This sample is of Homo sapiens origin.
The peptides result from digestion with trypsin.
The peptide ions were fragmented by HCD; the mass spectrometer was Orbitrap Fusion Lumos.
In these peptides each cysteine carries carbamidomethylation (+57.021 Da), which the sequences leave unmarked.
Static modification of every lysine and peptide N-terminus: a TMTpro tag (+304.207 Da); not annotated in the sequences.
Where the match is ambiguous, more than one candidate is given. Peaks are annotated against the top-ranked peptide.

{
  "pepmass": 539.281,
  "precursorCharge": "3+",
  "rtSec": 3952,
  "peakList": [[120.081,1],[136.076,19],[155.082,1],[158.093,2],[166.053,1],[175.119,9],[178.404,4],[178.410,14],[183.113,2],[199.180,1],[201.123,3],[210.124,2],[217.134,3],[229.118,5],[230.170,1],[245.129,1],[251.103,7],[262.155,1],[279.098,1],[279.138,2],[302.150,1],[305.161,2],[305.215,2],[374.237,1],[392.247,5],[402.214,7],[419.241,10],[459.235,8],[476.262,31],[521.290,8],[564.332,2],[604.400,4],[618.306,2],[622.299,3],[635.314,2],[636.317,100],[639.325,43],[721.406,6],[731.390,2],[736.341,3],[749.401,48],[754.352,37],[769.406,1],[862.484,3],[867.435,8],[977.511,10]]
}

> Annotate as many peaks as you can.
120.08 imm F, 136.08 imm Y, 155.08 int. GP, 158.09 y1-NH3, 175.12 y1, 201.12 int. DL-CO, 210.12 y3²⁺, 217.13 int. PF-CO, 229.12 int. DL, 245.13 int. PF, 251.10 int. DY-CO, 279.10 int. DY, 302.15 int. GPF, 305.16 y2-NH3, 305.22 whole tag, 392.25 b1, 402.21 y3-NH3, 419.24 y3, 459.24 y4-NH3, 476.26 y4, 521.29 b2, 618.31 b3-H2O, 622.30 y5-NH3, 636.32 b3, 639.33 y5, 721.41 a4, 731.39 b4-H2O, 736.34 y6-H2O, 749.40 b4, 754.35 y6, 862.48 b5, 867.44 y7, 977.51 b6

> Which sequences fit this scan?
SEDLLDYGPFR, 99%

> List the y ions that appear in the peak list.
y1, y3, y4, y5, y6 and y7.

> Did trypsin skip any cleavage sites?
No, none.